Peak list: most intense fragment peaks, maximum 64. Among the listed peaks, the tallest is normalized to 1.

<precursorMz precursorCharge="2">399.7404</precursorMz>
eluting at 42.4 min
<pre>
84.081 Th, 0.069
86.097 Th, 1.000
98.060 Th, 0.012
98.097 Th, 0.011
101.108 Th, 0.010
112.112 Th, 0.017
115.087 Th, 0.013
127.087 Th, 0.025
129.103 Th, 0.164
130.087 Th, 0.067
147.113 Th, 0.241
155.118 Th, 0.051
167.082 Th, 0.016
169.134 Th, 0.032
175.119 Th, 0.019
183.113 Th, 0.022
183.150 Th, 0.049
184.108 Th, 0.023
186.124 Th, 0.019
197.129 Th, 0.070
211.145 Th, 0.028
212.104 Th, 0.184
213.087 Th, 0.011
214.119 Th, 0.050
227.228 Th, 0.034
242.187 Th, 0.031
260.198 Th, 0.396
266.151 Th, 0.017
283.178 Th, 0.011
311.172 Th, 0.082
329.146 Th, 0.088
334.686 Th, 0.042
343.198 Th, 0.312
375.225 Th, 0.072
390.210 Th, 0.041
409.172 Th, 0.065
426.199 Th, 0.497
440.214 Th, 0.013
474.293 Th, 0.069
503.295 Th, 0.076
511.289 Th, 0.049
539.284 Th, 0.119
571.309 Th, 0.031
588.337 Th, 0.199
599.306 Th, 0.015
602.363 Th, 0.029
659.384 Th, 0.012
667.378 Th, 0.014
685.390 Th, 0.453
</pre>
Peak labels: 84.081 K-NH3 immonium, 86.097 L/I immonium, 101.108 K immonium, 129.103 y1-H2O, 130.087 y1-NH3, 147.113 y1, 183.150 a2, 184.108 internal PN-CO, 186.124 internal NV-CO, 211.145 b2, 212.104 internal PN, 214.119 internal NV, 242.187 y2-H2O, 260.198 y2, 311.172 internal PNV, 329.146 internal NVD, 334.686 y6-NH3++, 343.198 y6++, 375.225 y3, 426.199 internal PNVD, 474.293 y4, 511.289 a5, 539.284 b5, 571.309 y5-NH3, 588.337 y5, 667.378 y6-H2O, 685.390 y6
Putative peptide: IPNVDIK
Probability correct: 0.99
PTMs: none; Elemental formula: C36H63N9O11; Bond coverage: 6 of 6; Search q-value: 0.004

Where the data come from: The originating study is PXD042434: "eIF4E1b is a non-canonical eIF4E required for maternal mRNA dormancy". Source species: Danio rerio. Enzymatic digestion was performed using trypsin. Fragmentation mode: HCD.